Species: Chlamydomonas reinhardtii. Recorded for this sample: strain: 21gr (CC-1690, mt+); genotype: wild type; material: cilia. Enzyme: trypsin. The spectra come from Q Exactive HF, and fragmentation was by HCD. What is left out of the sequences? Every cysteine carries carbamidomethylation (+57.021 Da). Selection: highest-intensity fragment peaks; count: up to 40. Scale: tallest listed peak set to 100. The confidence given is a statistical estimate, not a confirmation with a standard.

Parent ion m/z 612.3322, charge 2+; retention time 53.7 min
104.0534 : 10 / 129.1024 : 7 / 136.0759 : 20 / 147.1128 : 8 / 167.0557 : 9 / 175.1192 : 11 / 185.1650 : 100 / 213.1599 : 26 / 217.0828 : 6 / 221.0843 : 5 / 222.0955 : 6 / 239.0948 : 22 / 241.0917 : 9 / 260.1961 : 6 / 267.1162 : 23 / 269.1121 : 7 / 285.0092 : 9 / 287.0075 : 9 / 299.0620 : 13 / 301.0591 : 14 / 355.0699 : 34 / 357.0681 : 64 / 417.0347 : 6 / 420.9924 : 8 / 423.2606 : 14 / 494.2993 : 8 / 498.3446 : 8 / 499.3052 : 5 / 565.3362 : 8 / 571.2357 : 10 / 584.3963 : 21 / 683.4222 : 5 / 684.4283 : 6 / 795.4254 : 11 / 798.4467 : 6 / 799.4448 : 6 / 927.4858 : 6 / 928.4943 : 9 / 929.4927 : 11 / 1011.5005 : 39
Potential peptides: {"VISETEAAYLK": "secure, 99%"}
Modified residues: none | Theoretical neutral mass: 1222.6445 Da | Precursor mass error: +4.4 ppm | Explained intensity: 41% | Bond coverage: 7 of 10 | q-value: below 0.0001 | From protein: Microtubule nucleation factor SSNA1 (SSNA1, Q9XF62) | Protein's organism: Chlamydomonas reinhardtii | Residues whose order the peaks leave open: V1-I2, S3-E4, T5-E6
Peak assignments:
147.1128,y1
260.1961,y2
423.2606,y3
494.2993,y4
565.3362,y5
795.4254,y7
1011.5005,y9
213.1599,b2
129.1024,y1-H2O
185.1650,a2
136.0759,imm(Y)